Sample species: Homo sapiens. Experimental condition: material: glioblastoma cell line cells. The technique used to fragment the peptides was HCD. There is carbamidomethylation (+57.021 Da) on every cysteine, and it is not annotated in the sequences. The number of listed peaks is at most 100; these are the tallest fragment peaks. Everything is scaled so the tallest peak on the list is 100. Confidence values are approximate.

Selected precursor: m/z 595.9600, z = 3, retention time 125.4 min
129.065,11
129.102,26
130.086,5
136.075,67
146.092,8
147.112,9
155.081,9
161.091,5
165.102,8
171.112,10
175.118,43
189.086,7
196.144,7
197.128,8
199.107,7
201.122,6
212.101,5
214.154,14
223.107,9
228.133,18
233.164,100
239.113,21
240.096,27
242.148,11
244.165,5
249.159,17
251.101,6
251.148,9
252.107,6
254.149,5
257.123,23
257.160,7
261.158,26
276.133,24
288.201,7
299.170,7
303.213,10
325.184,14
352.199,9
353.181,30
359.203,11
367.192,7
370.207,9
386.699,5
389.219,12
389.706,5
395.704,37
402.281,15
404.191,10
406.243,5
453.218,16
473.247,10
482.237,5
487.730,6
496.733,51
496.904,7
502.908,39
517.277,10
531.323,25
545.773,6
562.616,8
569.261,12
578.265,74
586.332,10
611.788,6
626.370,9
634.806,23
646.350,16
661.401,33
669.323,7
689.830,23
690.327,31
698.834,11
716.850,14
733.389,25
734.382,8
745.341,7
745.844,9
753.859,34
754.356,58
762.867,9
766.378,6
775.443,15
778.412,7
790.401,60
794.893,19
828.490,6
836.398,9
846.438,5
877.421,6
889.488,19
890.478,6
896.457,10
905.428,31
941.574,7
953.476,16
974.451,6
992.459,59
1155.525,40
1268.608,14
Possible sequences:
1. LFQQIYSDGSDEVKR isolated at M+1 (confidence 0.90)
Mods: none
Elemental formula: C78H121N21O27
Matched intensity: 62%
Backbone bonds with an ion: 14 of 14
Organism: Homo sapiens
Stretches of unproven order: none
Matched peaks: y1 at 175.118, y2 at 303.213, y3 at 402.281, y4 at 531.323, y5 at 646.350, y6^2 at 367.192, y7 at 790.401, y7^2 at 395.704, y8 at 905.428, y8^2 at 453.218, y9 at 992.459, y9^2 at 496.733, y10 at 1155.525, y10^2 at 578.265, y11 at 1268.608, y11^2 at 634.806, y12^2 at 698.834, y13^2 at 762.867, y14^2 at 836.398, b2 at 261.158, b3 at 389.219, b4 at 517.277, y4-H2O^2 at 257.160, y7-H2O^2 at 386.699, y9-H2O at 974.451, y9-H2O^2 at 487.730, y10-H2O^2 at 569.261, y12-H2O^2 at 689.830, y12-NH3^2 at 690.327, y13-H2O^2 at 753.859, y13-NH3^2 at 754.356, a2 at 233.164, internal QI-CO at 214.154, internal YS-CO at 223.107, internal QI at 242.148, internal YS at 251.101, internal QQ at 257.123, internal FQ at 276.133, internal QQI at 370.207, internal FQQ at 404.191, imm. Y at 136.075